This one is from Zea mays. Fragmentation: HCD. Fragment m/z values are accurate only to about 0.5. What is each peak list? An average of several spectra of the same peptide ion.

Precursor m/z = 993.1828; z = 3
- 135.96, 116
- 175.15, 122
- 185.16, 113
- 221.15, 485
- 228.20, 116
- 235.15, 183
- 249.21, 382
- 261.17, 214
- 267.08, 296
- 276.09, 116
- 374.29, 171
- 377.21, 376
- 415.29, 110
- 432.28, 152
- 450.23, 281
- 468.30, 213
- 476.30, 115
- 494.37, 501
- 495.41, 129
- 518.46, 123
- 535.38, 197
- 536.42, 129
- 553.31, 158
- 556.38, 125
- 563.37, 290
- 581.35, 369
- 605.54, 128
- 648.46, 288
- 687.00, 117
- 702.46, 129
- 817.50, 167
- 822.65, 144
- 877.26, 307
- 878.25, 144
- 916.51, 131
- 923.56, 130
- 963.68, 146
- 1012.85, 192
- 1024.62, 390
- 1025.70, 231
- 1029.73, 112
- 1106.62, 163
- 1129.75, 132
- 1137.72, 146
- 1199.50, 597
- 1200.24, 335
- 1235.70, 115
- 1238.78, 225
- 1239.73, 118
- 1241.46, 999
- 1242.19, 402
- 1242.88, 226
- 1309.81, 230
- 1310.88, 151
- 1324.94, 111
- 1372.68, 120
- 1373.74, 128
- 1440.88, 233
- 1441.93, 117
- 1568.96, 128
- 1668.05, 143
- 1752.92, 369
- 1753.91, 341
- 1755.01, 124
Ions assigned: 494.37 -> y4; 822.65 -> y7 +SLQ; 923.56 -> y8 +T; 1024.62 -> y9 +T; 1137.72 -> y10 +I; 1238.78 -> y11 +T; 1309.81 -> y12 +A; 1440.88 -> y13 +M; 1568.96 -> y14 +Q; 1668.05 -> y15 +V; 249.21 -> b2 +TF; 377.21 -> b3 +Q; 476.30 -> b4 +V; 702.46 -> b7-NH3; 221.15 -> a2; 1242.88 -> b23++ or y23-H2O++; 495.41 -> y4 isotope; 1025.70 -> y9 isotope; 1239.73 -> y11 isotope; 1310.88 -> y12 isotope; 1441.93 -> y13 isotope
Leading candidate: TFQVADGELSYVVQMATITTSLQPHLK (confident, 99%)
Modified residues: none; Cleavages seen: 13 of 26; Order not fixed by the main ion series: T1-F2, A5-V12, S21-Q23, P24-K27